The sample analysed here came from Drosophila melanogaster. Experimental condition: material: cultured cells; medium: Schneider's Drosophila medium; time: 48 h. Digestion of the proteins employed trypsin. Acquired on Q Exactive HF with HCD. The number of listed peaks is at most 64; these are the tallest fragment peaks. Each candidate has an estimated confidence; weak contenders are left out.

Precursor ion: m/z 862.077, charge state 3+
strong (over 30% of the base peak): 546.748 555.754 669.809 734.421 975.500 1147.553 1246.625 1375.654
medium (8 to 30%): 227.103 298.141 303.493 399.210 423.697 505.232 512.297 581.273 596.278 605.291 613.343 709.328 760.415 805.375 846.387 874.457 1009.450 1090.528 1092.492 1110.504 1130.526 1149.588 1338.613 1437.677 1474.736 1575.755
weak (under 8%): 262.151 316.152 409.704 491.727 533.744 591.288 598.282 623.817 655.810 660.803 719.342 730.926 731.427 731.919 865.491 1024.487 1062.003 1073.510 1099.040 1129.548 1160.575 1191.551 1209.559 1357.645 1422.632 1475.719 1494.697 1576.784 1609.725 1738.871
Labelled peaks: 227.103 (b_2-H2O), 262.151 (y_2), 298.141 (b_3-H2O), 316.152 (b_3), 399.210 (y_3), 423.697 (b_7++), 505.232 (b_8++), 512.297 (y_4), 546.748 (b_9-H2O++), 555.754 (b_9++), 581.273 (b_5), 596.278 (b_10-H2O++), 605.291 (b_10++), 613.343 (y_5), 623.817 (y_11++), 660.803 (b_11-H2O++), 669.809 (b_11++), 709.328 (b_6), 719.342 (b_12++), 760.415 (y_6), 805.375 (b_14++), 846.387 (b_7), 874.457 (y_7), 975.500 (y_8), 1009.450 (b_8), 1062.003 (y_18-H2O++), 1073.510 (y_9-NH3), 1090.528 (y_9), 1092.492 (b_9-H2O), 1110.504 (b_9), 1129.548 (y_10-H2O), 1130.526 (y_10-NH3), 1147.553 (y_10), 1191.551 (b_10-H2O), 1209.559 (b_10), 1246.625 (y_11), 1338.613 (b_11), 1357.645 (y_12-H2O), 1375.654 (y_12), 1437.677 (b_12), 1474.736 (y_13), 1494.697 (b_13), 1609.725 (b_14), 1738.871 (y_15)
Top hit: (ac)-TTAQHQHYTVEVGDTNFTIHSR (0.99)
Modified residues: acetylation on the N-terminus
Calculated mass: 2583.2102 Da
Backbone bonds with an ion: 17 of 21
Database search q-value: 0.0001
Precursor neutral mass: 2583.209 Da